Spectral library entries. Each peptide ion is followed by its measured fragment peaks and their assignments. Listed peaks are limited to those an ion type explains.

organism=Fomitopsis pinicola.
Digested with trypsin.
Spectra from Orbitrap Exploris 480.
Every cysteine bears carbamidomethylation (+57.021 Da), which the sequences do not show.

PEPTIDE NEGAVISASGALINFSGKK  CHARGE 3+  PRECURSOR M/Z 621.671
• 120.081   27% = immonium F
• 129.102   66% = y1-H2O
• 159.077   17% = internal-SA
• 171.114   18% = internal-AV
• 216.097   100% = a2
• 226.082   35% = b2-H2O
• 228.134   63% = internal-IN
• 244.094   77% = b2
• 258.107   16% = internal-EGA
• 301.115   42% = b3
• 372.150   37% = b4
• 419.256   22% = y4
• 566.331   24% = y5
• 596.839   21% = y12++
• 640.359   36% = y13++
• 680.369   60% = y6
• 696.895   33% = y14++
• 793.458   64% = y7
• 906.548   39% = y8
• 1034.601   35% = y10
• 1121.627   63% = y11
• 1192.682   38% = y12
• 1279.712   81% = y13
Posterior probability: 0.99

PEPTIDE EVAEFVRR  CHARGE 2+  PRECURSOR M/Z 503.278
• 120.081   10% = immonium F
• 157.109   5% = y1-H2O
• 158.092   5% = y1-NH3
• 171.113   5% = internal-VA
• 175.119   76% = y1
• 201.088   20% = internal-AE
• 201.123   100% = a2
• 211.107   9% = b2-H2O
• 229.118   25% = b2
• 282.144   9% = b3-H2O
• 289.183   20% = y4++
• 300.155   6% = b3
• 314.193   8% = y2-NH3
• 353.701   7% = y5++
• 389.221   22% = y6++
• 411.187   6% = b4-H2O
• 413.261   10% = y3-NH3
• 438.754   30% = y7++
• 494.272   70% = precursor-H2O++
• 560.331   24% = y4-NH3
• 576.263   5% = b5
• 577.357   10% = y4
• 689.371   22% = y5-NH3
• 706.397   8% = y5
• 760.410   55% = y6-NH3
• 777.434   26% = y6
• 831.432   19% = b7
Posterior probability: 0.99

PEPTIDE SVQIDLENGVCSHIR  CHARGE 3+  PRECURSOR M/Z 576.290
• 159.112   100% = a2
• 175.119   25% = y1
• 187.108   30% = b2
• 315.167   17% = b3
• 672.323   35% = y5
• 771.395   13% = y6
• 828.417   17% = y7
• 942.463   28% = y8
• 1071.501   20% = y9
Posterior probability: 0.99

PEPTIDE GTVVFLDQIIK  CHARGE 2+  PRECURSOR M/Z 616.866
• 120.081   100% = immonium F
• 129.102   39% = y1-H2O
• 147.114   23% = y1
• 159.076   16% = b2
• 240.134   76% = b3-H2O
• 258.146   23% = b3
• 729.441   32% = y6
• 876.521   52% = y7
• 975.593   23% = y8
Posterior probability: 0.99

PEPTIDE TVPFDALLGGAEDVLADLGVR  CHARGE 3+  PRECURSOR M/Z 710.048
• 120.080   10% = immonium F
• 173.129   90% = a2
• 175.119   26% = y1
• 185.128   7% = internal-AL
• 201.122   31% = b2
• 217.135   13% = internal-PF-CO
• 245.128   6% = internal-PF
• 274.188   11% = y2
• 300.156   10% = internal-DAL
• 316.113   9% = internal-AED
• 331.207   18% = y3
• 360.156   38% = internal-PFD
• 431.191   30% = internal-PFDA
• 444.294   56% = y4
• 544.274   37% = internal-PFDAL
• 559.321   40% = y5
• 630.357   96% = y6
• 657.360   32% = internal-PFDALL
• 726.392   11% = b7-H2O
• 743.441   100% = y7
• 842.516   29% = y8
• 957.529   33% = y9
• 1271.656   32% = y13
• 1384.722   11% = y14
Posterior probability: 0.99